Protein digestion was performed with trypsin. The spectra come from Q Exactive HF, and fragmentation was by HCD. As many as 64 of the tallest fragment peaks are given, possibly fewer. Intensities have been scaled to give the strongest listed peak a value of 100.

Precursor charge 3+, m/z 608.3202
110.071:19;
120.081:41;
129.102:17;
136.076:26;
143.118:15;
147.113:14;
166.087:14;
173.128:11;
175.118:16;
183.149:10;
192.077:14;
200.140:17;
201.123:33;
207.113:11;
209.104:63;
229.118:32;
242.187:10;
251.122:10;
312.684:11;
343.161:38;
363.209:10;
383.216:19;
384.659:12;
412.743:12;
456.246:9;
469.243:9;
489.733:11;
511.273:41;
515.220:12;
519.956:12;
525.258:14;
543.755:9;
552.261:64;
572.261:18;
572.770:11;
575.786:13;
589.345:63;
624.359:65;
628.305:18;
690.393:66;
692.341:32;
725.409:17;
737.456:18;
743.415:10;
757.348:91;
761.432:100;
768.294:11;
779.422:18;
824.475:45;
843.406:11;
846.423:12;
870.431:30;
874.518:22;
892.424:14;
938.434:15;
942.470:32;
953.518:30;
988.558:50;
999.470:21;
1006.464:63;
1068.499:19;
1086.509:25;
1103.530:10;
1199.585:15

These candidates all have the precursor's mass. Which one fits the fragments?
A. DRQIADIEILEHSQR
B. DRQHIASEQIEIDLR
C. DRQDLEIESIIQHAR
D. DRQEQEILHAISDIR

C

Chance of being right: 99%
What each peak is: immonium H at 110.07; y_1 at 175.12; y_5²⁺ at 312.68; y_3 at 383.22; y_7²⁺ at 412.74; y_4 at 511.27; b_4 at 515.22; b_9²⁺ at 543.76; y_5 at 624.36; b_5 at 628.31; b_6 at 757.35; y_7 at 824.48; b_7 at 870.43; y_8 at 953.52; b_8 at 999.47; b_9-H2O at 1068.50; b_9 at 1086.51; b_10 at 1199.59
Probable co-eluting peptide: VENLATPIFGR, 2+, precursor 608.84. Ions: b_2 at 229.12; b_3 at 343.16; b_4 at 456.25; y_5 at 589.35; y_6 at 690.39; y_7 at 761.43; y_8 at 874.52; y_9 at 988.56